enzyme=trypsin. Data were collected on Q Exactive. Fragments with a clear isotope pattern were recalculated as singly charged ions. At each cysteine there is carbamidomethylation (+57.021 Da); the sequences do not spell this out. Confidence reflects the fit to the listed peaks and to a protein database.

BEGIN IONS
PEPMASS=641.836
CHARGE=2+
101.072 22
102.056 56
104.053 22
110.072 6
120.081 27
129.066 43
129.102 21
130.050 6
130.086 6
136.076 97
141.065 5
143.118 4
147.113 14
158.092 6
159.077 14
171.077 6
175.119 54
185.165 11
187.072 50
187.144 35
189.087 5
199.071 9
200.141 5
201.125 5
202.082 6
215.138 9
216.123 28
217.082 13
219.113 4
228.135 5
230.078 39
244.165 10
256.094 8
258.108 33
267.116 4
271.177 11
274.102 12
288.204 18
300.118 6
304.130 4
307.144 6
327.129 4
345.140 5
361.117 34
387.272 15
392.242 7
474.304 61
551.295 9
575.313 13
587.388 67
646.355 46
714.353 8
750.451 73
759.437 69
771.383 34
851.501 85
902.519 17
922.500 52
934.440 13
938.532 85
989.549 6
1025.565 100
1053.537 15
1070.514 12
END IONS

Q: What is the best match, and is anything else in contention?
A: AGESSTYLSVIR
Est. probability: 0.99
Alternative assignments: nothing close

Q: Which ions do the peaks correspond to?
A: a2 at 101.07, imm(E) at 102.06, b2 at 129.07, imm(Y) at 136.08, y1-NH3 at 158.09, GE-CO internal at 159.08, ST-H2O internal at 171.08, y1 at 175.12, GE internal at 187.07, ST internal at 189.09, ES-H2O internal at 199.07, LS internal at 201.13, ES internal at 217.08, GES-H2O internal at 256.09, b3 at 258.11, y2-NH3 at 271.18, GES internal at 274.10, y2 at 288.20, b4-H2O at 327.13, b4 at 345.14, y3 at 387.27, y4 at 474.30, y5 at 587.39, y6 at 750.45, y7 at 851.50, y8 at 938.53, y9 at 1025.57

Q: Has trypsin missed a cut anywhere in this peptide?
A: Missed sites: 0.

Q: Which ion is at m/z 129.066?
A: m/z 129.066 = b2; the first 2 residues (AG), charge 1+.

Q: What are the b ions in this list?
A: b2, b3 and b4.

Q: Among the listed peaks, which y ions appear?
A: y1, y2, y3, y4, y5, y6, y7, y8 and y9.